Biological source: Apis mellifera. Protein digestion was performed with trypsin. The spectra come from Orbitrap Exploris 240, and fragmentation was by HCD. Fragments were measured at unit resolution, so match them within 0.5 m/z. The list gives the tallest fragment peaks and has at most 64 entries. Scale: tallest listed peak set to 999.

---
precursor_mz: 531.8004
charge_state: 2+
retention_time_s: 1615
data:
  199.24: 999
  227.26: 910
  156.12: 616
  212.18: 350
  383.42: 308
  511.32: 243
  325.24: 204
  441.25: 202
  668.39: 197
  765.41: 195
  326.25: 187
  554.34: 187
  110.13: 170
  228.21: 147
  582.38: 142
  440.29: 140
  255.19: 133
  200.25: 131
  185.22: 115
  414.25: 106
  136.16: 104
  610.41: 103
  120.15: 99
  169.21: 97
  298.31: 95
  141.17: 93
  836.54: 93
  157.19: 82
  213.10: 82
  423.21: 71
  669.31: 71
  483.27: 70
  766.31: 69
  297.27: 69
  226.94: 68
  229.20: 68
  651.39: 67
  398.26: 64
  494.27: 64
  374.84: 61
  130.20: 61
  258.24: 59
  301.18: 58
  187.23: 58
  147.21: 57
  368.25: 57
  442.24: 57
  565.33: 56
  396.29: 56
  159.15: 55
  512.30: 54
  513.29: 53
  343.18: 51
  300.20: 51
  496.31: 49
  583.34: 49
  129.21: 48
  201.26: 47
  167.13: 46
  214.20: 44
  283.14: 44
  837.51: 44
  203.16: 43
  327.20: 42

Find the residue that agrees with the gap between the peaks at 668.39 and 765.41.
The spacing of 97.02 matches proline (P), whose residue mass is 97.05.

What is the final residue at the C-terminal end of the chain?
H, histidine.

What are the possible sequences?
LLAPNIDAVH 0.99

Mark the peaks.
110.13: immonium H; 156.12: y1; 199.24: a2; 227.26: b2; 255.19: y2; 298.31: b3; 326.25: y3; 383.42: y7++; 423.21: y4-H2O; 441.25: y4; 442.24: y4 13C; 554.34: y5; 651.39: y6-NH3; 668.39: y6; 669.31: y6 13C; 765.41: y7; 766.31: y7 13C; 836.54: y8; 837.51: y8 13C

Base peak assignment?
The peak at m/z 199.24 is the ion a2, which here means the first 2 residues (LL), charge 1+, minus CO.